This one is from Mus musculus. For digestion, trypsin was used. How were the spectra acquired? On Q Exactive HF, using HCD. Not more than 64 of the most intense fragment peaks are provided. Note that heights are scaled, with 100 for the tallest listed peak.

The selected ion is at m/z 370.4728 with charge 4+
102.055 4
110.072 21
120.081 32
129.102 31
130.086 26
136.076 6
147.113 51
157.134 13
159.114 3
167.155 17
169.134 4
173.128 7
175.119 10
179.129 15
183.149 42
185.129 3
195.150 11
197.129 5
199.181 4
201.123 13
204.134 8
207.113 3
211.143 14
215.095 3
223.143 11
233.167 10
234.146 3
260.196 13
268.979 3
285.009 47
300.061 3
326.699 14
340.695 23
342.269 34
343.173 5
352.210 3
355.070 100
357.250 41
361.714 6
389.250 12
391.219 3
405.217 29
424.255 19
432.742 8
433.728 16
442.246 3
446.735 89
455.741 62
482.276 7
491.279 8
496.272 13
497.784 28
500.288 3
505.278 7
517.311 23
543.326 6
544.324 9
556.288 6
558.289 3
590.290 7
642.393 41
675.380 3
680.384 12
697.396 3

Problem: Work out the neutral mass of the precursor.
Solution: Neutral mass: 1477.862 Da; formula: (m/z − 1.00728) × 4.

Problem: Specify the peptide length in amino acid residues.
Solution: 13 residues.

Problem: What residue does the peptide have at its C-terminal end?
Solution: K (lysine).

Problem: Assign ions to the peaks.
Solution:
  102.055 imm E
  110.072 imm H
  129.102 y1-H2O
  130.086 y1-NH3
  147.113 y1
  173.128 a2
  179.129 y3^2
  201.123 b2
  260.196 y2
  340.695 b6^2
  357.250 y3
  405.217 b7^2
  446.735 b8-H2O^2
  455.741 b8^2
  496.272 b9-H2O^2
  505.278 b9^2
  543.326 b5
  680.384 b6

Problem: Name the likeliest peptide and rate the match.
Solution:
1) SIRSVHETVLPIK, 99%

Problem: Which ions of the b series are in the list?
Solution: b2, b5, b6, b7, b8 and b9.

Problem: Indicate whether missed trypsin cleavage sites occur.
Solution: Uncut after R3; total 1.

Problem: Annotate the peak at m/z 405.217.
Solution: m/z 405.217 represents b7^2, namely the first 7 residues (SIRSVHE), charge 2+.

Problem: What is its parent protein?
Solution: Methyl-CpG-binding protein 2 (Mecp2, Q9Z2D6), residues 292 to 304.